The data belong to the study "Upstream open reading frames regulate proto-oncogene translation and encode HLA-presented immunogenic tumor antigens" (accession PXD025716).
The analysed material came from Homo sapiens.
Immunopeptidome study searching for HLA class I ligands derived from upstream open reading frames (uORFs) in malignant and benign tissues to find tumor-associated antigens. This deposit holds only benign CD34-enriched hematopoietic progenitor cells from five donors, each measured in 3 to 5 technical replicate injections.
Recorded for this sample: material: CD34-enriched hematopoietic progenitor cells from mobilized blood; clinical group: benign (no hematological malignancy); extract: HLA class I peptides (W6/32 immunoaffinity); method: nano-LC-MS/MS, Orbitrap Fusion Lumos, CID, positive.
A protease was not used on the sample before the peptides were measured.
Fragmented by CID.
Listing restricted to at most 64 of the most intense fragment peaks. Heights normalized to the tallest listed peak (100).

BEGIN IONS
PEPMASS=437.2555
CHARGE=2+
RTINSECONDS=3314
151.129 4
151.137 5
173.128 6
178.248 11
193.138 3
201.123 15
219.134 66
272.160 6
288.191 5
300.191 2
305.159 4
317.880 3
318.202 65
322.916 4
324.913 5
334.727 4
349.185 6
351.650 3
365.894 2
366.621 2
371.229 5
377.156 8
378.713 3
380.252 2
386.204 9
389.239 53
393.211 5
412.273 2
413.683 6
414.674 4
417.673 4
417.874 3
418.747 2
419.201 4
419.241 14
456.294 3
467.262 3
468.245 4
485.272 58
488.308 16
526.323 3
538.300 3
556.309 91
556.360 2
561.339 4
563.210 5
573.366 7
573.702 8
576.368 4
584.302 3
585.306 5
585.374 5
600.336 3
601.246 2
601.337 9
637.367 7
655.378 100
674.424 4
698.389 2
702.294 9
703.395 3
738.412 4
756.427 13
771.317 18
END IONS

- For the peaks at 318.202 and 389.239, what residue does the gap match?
  The two peaks differ by 71.037; this matches alanine (A), residue mass 71.037.

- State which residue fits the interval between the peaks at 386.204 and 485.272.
  Peak-to-peak difference 99.068; matches valine (V), residue mass 99.068.

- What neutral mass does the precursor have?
  Using (m/z − 1.00728) × 2, the mass is 872.496 Da.

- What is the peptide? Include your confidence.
  GLSQVAVTV
Est. probability: 99%
Also possible: -

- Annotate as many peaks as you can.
  y2 = 219.13 | y3 = 318.20 | y4 = 389.24 | y5 = 488.31 | y7 = 703.40 | b4 = 386.20 | b5 = 485.27 | b6 = 556.31 | b7 = 655.38 | b8 = 756.43 | y2-H2O = 201.12 | y3-H2O = 300.19 | y4-H2O = 371.23 | b5-H2O = 467.26 | b5-NH3 = 468.25 | b6-H2O = 538.30 | b7-H2O = 637.37 | b8-H2O = 738.41
Probable second peptide in the scan: GLTPSQIGV (2+, m/z 436.25): b3 = 272.16 | y3 = 288.19 | b6 = 584.30 | y6 = 600.34